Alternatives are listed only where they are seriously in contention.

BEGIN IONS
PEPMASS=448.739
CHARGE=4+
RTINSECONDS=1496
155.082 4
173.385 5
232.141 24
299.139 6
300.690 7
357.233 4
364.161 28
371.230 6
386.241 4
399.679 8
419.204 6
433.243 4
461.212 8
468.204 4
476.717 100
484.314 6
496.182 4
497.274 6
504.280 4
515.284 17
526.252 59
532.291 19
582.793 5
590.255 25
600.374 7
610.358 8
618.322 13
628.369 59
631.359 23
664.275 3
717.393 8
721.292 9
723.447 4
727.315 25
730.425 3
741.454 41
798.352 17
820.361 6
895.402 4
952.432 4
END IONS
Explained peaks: {"int. GP": 155.082, "y2": 232.141, "y8^3": 299.139, "y6^2": 364.161, "b7^2": 371.230, "b4": 386.241, "y7^2": 399.679, "y4": 461.212, "y9-17^2": 468.204, "y9^2": 476.717, "int. LKEI": 484.314, "int. HEND": 496.182, "b5-18": 497.274, "b5": 515.284, "y10^2": 526.252, "y11^2": 582.793, "y5": 590.255, "a6": 600.374, "b6-18": 610.358, "b6": 628.369, "int. PAHEND": 664.275, "b7-18": 723.447, "y6": 727.315, "b7": 741.454, "y7": 798.352, "y8": 895.402, "y9": 952.432}
Candidate sequences: {"GSLKEILVGPAHENDGR": "secure, 99%"}
Modifications: none
Chemical formula: C76H126N24O26
From protein: Putative oxidoreductase (FEAC_05060, A0A0D8FWX2)
Location: 321-337
Organism: Ferrimicrobium acidiphilum
Observed mass: 1790.927 Da

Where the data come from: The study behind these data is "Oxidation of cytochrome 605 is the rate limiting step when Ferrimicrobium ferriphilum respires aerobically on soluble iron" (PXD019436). The sample under study is from Ferrimicrobium acidiphilum DSM 19497. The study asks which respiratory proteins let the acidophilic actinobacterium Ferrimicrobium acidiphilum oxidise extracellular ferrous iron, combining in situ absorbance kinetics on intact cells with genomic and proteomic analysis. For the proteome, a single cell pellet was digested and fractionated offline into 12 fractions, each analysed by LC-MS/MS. Conditions of this sample: strain: DSM 19497; material: cells. Digestion of the proteins employed trypsin. The instrument was Orbitrap Fusion, and the fragmentation method was HCD.